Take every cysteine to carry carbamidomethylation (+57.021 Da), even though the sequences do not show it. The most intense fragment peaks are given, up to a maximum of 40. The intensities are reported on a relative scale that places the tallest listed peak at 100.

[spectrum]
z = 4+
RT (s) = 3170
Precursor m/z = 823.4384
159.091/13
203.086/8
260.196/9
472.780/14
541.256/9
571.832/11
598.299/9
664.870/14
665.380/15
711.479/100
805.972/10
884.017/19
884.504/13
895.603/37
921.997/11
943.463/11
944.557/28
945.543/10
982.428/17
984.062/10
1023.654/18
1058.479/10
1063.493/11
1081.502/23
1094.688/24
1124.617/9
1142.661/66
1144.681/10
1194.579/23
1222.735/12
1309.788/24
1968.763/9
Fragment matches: y2 +LK at 260.196 | y6 at 711.479 | y8 +AL at 895.603 | y9 +Q at 1023.654 | y10 +A at 1094.688 | y11 +Q at 1222.735 | y12 +S at 1309.788 | y15^2 +GML at 805.972 | y17^2 +GV at 884.017 | b2 +AM at 203.086 | b9 at 982.428 | b10 +V at 1081.502 | b11 +L at 1194.579 | b10-18 at 1063.493
Best match: AMTTFSSQQVLMQAGVGMLSQAQALPQLILK
Posterior probability: 90%
Chemical formula: C144H244N38O43S3
Theoretical neutral mass: 3289.7237 Da
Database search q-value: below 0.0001
Source protein: Flagellin (hag, A0A0D8FYD3)
Protein's organism: Ferrimicrobium acidiphilum
Residues the ladder does not order: A1-M2, T3-Q9, M12-A14, G15-V16, G17-L19, A24-L25, P26-I29, L30-K31

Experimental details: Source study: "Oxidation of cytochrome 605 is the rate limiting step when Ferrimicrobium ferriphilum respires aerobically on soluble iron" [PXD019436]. Sample organism: Ferrimicrobium acidiphilum DSM 19497. Peptides were produced with trypsin as the protease. Fragmentation was carried out by HCD, with Orbitrap Fusion as the instrument.